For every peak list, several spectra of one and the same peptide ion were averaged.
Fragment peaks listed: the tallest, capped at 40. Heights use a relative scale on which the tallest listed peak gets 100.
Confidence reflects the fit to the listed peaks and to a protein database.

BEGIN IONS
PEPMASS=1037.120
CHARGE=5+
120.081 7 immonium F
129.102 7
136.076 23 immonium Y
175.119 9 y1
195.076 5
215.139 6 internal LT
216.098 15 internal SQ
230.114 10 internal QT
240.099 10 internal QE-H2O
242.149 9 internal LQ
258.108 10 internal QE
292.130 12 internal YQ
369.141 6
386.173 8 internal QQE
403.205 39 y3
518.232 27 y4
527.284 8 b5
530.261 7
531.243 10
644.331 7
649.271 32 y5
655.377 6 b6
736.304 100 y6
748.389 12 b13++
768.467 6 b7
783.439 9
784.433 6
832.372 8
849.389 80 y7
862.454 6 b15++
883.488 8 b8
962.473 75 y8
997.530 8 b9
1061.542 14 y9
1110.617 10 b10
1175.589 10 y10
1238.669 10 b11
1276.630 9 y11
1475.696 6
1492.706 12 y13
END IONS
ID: VDLQAKLDNLQQEIDFLTALYQAELSQMQTQISETNVILSMDNNR - high
Modified residues: none | Calculated monoisotopic mass: 5180.5646 Da | Share of listed intensity explained: 89% | Bonds covered: 20 of 44

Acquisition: Origin (species): Homo sapiens. For these spectra the fragmentation method was HCD.